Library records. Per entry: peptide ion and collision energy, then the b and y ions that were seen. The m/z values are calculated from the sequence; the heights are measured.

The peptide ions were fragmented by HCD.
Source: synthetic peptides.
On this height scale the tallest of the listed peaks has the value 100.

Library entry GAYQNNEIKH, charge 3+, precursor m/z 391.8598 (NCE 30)
129.066	30	b(2)
156.077	100	y(1)
284.172	20	y(2)
292.129	25	b(3)
377.696	13	y(6)++
441.725	16	y(7)++
523.257	23	y(8)++
640.341	12	y(5)
754.384	33	y(6)

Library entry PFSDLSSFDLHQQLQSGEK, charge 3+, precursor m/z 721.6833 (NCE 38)
147.113	65	y(1)
245.128	84	b(2)
276.155	15	y(2)
332.160	27	b(3)
333.177	43	y(3)
420.209	100	y(4)
447.187	66	b(4)
527.767	40	y(9)++
548.267	37	y(5)
560.271	5	b(5)
584.309	6	y(10)++
661.352	41	y(6)
758.873	13	y(13)++
789.410	35	y(7)
802.389	4	y(14)++
858.931	4	y(15)++
917.469	54	y(8)
996.431	10	b(9)
1054.528	56	y(9)
1167.612	20	y(10)
1282.639	18	y(11)
1429.707	5	y(12)
1516.739	5	y(13)
1603.771	5	y(14)

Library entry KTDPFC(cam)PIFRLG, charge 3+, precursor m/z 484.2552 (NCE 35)
189.123	8	y(2)
230.150	1	b(2)
295.153	2	b(5)++
345.177	16	b(3)
345.224	5	y(3)
351.719	17	y(6)++
375.168	2	b(6)++
431.734	2	y(7)++
442.230	26	b(4)
492.293	48	y(4)
589.298	33	b(5)
605.377	20	y(5)
702.430	100	y(6)
749.329	11	b(6)
862.460	6	y(7)

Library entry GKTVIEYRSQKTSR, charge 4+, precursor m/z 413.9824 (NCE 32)
175.119	11	y(1)
182.103	2	y(3)++
186.124	23	b(2)
246.150	1	y(4)++
262.151	14	y(2)
287.171	5	b(3)
342.521	15	y(8)+++
363.199	32	y(3)
385.535	1	y(9)+++
386.240	17	b(4)
423.230	11	y(10)+++
431.746	5	y(7)++
456.253	4	y(11)+++
489.935	5	y(12)+++
491.294	5	y(4)
499.324	3	b(5)
513.278	57	y(8)++
577.799	84	y(9)++
619.352	1	y(5)
628.366	1	b(6)
634.341	100	y(10)++
683.875	9	y(11)++
706.384	2	y(6)

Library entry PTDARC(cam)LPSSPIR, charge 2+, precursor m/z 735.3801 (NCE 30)
175.119	11	y(1)
385.256	1	y(3)
541.273	3	b(5)
578.816	100	y(10)++
636.330	4	y(11)++
656.373	9	y(6)
769.457	2	y(7)
814.388	4	b(7)
929.487	4	y(8)
1085.504	3	b(10)
1295.641	5	b(12)

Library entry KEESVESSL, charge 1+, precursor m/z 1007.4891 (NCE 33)
258.145	38	b(2)
387.187	51	b(3)
474.219	46	b(4)
573.288	100	b(5)
702.330	72	b(6)
789.362	51	b(7)
876.395	40	b(8)

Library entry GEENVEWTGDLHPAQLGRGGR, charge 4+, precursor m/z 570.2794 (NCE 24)
187.071	43	b(2)
316.114	11	b(3)
350.197	3	y(10)+++
387.892	10	y(11)+++
426.234	1	y(12)+++
430.157	10	b(4)
445.241	24	y(13)+++
456.262	36	y(9)++
478.924	51	y(14)+++
524.792	17	y(10)++
529.225	26	b(5)
540.950	100	y(15)+++
581.334	16	y(11)++
583.964	93	y(16)+++
616.987	39	y(17)+++
638.847	4	y(12)++
655.001	20	y(18)+++
658.268	6	b(6)
667.358	50	y(13)++
698.016	16	y(19)+++
702.000	3	b(20)+++
717.882	74	y(14)++
810.921	43	y(15)++
844.347	1	b(7)
875.443	34	y(16)++
924.977	3	y(17)++

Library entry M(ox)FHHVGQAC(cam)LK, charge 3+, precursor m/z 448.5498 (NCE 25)
147.113	11	y(1)
260.197	6	y(2)
285.118	6	b(4)++
334.652	6	b(5)++
388.210	14	y(7)++
420.228	11	y(3)
432.170	14	b(3)
456.740	26	y(8)++
462.711	6	b(8)++
491.265	31	y(4)
525.269	74	y(9)++
569.229	34	b(4)
598.803	29	y(10)++
619.323	23	y(5)
676.345	100	y(6)
775.413	20	y(7)
912.472	6	y(8)

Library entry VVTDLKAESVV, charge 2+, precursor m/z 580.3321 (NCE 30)
118.086	49	y(1)
199.144	99	b(2)
217.155	15	y(2)
300.192	6	b(3)
415.219	7	b(4)
472.258	5	b(9)++
481.264	6	y(9)++
521.793	8	b(10)++
528.303	11	b(5)
632.361	14	y(6)
656.398	4	b(6)
856.477	13	b(8)
860.472	14	y(8)
943.509	58	b(9)
961.520	100	y(9)
1042.578	16	b(10)
1060.589	8	y(10)

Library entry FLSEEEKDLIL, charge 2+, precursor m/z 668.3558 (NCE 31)
132.102	35	y(1)
245.186	24	y(2)
261.160	55	b(2)
348.192	6	b(3)
489.724	6	b(8)++
601.392	7	y(5)
730.435	7	y(6)
735.320	8	b(6)
859.477	7	y(7)
863.415	7	b(7)
978.441	74	b(8)
988.520	10	y(8)
1075.552	39	y(9)
1091.526	100	b(9)
1204.610	10	b(10)